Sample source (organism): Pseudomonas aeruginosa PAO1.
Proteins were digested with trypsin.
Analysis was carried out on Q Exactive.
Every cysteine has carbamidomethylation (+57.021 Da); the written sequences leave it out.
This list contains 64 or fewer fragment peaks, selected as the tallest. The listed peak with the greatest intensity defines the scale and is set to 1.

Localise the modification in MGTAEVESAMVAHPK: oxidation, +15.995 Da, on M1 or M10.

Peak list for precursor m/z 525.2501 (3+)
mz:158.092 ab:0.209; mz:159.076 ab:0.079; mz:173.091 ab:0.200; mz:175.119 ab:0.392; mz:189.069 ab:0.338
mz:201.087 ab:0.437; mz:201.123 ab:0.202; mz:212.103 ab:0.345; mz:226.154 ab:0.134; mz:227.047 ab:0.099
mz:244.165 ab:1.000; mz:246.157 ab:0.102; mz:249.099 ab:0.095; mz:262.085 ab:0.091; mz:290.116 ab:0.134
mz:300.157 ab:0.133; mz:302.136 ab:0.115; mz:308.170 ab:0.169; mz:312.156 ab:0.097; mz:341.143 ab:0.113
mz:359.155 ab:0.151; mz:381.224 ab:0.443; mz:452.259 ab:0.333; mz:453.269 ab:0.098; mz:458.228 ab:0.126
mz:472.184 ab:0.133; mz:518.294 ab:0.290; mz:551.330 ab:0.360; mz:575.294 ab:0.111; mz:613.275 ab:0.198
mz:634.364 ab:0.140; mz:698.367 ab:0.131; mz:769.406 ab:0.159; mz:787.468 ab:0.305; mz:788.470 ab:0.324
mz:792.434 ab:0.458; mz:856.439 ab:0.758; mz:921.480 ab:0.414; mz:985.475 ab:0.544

The site that agrees with b2 at 189.069, y8 at 856.439 and y9 at 985.475 is M10 and not M1. The peptide is MGTAEVESAM(ox)VAHPK; the site is M10.

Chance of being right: 99%
Fragment annotation: 159.08 is int(GT) | 173.09 is int(TA) | 189.07 is b2 | 201.09 is int(AE) | 226.15 is y2-H2O | 244.17 is y2 | 290.12 is b3 | 300.16 is int(AEV) | 302.14 is int(TAE) | 308.17 is int(VAH) | 359.16 is int(GTAE) | 381.22 is y3 | 452.26 is y4 | 472.18 is b5-H2O | 551.33 is y5 | 634.36 is y6-CH4SO | 698.37 is y6 | 769.41 is y7 | 792.43 is y8-CH4SO | 856.44 is y8 | 921.48 is y9-CH4SO | 985.48 is y9